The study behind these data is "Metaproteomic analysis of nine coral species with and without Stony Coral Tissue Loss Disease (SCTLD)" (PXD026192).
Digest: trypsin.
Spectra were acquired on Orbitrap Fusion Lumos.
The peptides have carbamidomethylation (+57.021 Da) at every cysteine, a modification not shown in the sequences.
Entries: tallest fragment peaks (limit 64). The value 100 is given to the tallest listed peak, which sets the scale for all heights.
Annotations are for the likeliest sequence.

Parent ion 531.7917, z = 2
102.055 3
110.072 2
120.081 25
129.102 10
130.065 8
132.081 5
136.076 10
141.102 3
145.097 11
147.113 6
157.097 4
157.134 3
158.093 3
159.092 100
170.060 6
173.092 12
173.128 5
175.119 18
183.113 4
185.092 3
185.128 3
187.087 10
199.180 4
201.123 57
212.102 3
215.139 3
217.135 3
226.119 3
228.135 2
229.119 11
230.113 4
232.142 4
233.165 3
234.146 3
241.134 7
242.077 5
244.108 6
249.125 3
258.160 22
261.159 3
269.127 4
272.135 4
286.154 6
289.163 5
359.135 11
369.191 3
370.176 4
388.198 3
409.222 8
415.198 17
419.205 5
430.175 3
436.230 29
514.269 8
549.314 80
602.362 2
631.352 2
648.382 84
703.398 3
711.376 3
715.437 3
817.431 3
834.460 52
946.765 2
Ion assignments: {"175.119": "y1", "232.142": "y2", "289.163": "y3", "436.230": "y4", "549.314": "y5", "648.382": "y6", "834.460": "y7", "229.119": "b2", "415.198": "b3", "514.269": "b4", "158.093": "y1-17", "272.135": "y3-17", "419.205": "y4-17", "631.352": "y6-17", "817.431": "y7-17", "409.222": "y7-17^2", "201.123": "a2", "233.165": "int LF-28", "258.160": "int WV-28", "261.159": "int LF", "286.154": "int WV", "120.081": "immonium F", "159.092": "immonium W"}
Possible identities:
* LDWVLFGGR, secure
Elemental formula: C51H75N13O12
Theoretical neutral mass: 1061.5658 Da
Explained intensity: 74%
Backbone bonds with an ion: 7 of 8
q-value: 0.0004
Neutral mass: 1061.569 Da